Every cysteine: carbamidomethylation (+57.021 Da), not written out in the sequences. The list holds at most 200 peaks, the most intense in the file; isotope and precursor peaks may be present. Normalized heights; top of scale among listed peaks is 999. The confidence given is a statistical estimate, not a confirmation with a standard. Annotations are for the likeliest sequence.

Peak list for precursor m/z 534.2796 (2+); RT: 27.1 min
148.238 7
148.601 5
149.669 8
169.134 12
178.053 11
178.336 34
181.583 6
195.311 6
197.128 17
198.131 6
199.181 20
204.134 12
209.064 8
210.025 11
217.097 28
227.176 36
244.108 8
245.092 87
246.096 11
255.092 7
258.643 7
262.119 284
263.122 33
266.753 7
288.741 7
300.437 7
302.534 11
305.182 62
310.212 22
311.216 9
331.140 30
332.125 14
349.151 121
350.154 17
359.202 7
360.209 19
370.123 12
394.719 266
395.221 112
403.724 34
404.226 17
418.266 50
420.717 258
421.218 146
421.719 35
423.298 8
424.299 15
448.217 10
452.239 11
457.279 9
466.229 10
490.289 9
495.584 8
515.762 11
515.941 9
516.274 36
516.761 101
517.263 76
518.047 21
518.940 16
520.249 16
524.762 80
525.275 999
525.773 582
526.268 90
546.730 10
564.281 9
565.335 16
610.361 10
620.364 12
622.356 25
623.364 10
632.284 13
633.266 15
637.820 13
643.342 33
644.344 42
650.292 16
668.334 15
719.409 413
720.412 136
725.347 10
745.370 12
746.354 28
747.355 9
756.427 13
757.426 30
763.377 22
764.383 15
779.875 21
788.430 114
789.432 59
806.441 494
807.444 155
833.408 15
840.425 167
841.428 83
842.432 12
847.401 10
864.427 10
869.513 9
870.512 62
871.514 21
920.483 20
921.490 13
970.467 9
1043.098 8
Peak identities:
| m/z | ion |
|---|---|
| 204.13 | y2 |
| 244.11 | b2-18 |
| 245.09 | b2-17 |
| 246.10 | b2-17 13C |
| 262.12 | b2 |
| 263.12 | b2 13C |
| 305.18 | y3 |
| 331.14 | b3-18 |
| 332.13 | b3-17 |
| 349.15 | b3 |
| 350.15 | b3 13C |
| 360.21 | y7^2 |
| 394.72 | y8-18^2 |
| 395.22 | y8-18^2 13C |
| 403.72 | y8^2 |
| 404.23 | y8^2 13C |
| 418.27 | y4 |
| 525.28 | prec-18^2 |
| 525.77 | prec-18^2 13C |
| 565.34 | y5 |
| 622.36 | y6 |
| 623.36 | y6 13C |
| 632.28 | b6-18 |
| 633.27 | b6-17 |
| 650.29 | b6 |
| 719.41 | y7 |
| 720.41 | y7 13C |
| 745.37 | b7-18 |
| 746.35 | b7-17 |
| 747.36 | b7-17 13C |
| 763.38 | b7 |
| 764.38 | b7 13C |
| 788.43 | y8-18 |
| 789.43 | y8-18 13C |
| 806.44 | y8 |
| 807.44 | y8 13C |
| 847.40 | b8-17 |
| 864.43 | b8 |
| 920.48 | y9 |
| 921.49 | y9 13C |
Sequences that fit:
- FNSPGFITGK	confident
Chemical formula: C50H74N12O14; Monoisotopic mass: 1066.5447 Da; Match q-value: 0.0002; Organism: Staphylococcus aureus; Measured neutral mass: 1066.545 Da; Order not fixed by the main ion series: G9-K10

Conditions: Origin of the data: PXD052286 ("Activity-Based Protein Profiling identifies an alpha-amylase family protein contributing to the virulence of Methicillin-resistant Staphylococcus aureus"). organism=Staphylococcus aureus. Sample details: strain: USA300 JE2; material: cells; medium: tryptic soy agar with 100 mM MgCl2; time: 24 h growth; extract: streptavidin enrichment of probe-labelled proteins. Enzyme: trypsin. The mass spectrometer used was LTQ Orbitrap, with CID as the fragmentation method.